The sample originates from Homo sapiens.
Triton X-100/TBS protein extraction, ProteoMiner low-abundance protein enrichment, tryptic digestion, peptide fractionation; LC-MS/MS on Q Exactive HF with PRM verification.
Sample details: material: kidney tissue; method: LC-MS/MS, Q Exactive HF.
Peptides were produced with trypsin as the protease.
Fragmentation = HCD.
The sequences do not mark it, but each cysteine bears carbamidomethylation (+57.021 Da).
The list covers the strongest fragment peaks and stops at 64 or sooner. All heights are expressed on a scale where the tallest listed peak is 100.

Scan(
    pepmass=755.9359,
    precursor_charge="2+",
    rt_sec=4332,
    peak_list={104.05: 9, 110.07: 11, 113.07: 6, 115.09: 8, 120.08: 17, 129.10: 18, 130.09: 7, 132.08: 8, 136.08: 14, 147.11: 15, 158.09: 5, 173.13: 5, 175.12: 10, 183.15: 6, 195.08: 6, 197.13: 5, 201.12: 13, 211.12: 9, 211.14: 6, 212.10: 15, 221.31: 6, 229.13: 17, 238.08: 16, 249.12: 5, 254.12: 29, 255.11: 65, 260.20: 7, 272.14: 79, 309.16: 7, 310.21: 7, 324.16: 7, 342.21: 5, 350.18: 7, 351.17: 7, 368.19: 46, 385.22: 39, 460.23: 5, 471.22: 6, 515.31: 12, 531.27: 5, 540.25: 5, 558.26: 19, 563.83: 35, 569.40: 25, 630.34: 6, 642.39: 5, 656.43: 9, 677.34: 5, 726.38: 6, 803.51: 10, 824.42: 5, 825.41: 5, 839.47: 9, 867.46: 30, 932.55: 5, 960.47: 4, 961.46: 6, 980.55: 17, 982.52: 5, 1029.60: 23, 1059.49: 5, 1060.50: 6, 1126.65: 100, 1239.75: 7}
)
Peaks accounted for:
1126.65,y(10)
272.14,b(2)
255.11,b(2)-NH3
368.19,b(3)-NH3
385.22,b(3)
563.83,y(10) 2+
254.12,b(2)-H2O
569.40,y(5)
1029.60,y(9)
558.26,internal-PPEFS
129.10,y(1)-H2O
120.08,imm. F
147.11,y(1)
515.31,y(9) 2+
656.43,y(6)
310.21,internal-PVI
260.20,y(2)
130.09,y(1)-NH3
324.16,internal-PPE
183.15,internal-LP-CO
471.22,internal-PPEF
211.14,internal-LP
197.13,internal-PV
932.55,y(8)
Leading candidate: NR(cit)LPPEFSPVIIK
ID confidence: 0.98
Formula: C71H115N17O19 | Monoisotopic mass: 1509.8555 Da | Precursor error: +1.1 ppm | Share of listed intensity explained: 64% | Bond coverage: 8 of 12 | From protein: Constitutive coactivator of PPAR-gamma-like protein 1 (FAM120A, Q9NZB2) | Residues: 631-643 | Taxon: Homo sapiens